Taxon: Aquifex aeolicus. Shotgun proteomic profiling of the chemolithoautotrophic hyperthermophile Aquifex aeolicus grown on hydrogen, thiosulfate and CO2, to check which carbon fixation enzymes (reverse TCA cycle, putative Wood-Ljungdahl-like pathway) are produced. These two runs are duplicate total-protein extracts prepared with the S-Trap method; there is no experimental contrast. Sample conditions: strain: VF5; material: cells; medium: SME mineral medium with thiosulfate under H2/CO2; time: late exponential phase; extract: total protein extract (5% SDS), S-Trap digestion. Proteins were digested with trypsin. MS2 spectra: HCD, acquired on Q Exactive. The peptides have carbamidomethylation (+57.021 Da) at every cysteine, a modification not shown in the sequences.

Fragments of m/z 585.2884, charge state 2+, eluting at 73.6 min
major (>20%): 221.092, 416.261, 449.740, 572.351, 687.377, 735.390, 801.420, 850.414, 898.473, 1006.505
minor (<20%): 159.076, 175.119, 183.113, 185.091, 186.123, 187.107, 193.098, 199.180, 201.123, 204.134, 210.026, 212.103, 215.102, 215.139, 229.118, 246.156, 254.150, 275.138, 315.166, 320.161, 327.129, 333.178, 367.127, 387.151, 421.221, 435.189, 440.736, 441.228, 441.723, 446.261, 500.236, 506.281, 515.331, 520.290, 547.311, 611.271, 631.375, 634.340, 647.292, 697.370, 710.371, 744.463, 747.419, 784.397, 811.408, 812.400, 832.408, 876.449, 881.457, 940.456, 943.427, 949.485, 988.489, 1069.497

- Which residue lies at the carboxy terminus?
  Lysine, symbol K.

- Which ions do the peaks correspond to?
  y2-H2O	186.12
y2-NH3	187.11
a2	193.10
y2	204.13
b2	221.09
y3-H2O	315.17
b3	320.16
y3	333.18
b4	435.19
y4	446.26
y5	547.31
y6	634.34
y7	735.39
y8-H2O	832.41
y8	850.41
y9	949.49
y10-H2O	988.49
y10	1006.51

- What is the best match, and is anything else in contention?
  YGVDTSTLEGK (prob. 99%)

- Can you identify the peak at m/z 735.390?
  The signal at m/z 735.390 is annotated y7: the last 7 residues (TSTLEGK), charge 1+.

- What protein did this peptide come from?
  Uncharacterized protein aq_1369 (aq_1369, O67381), residues 219 to 229.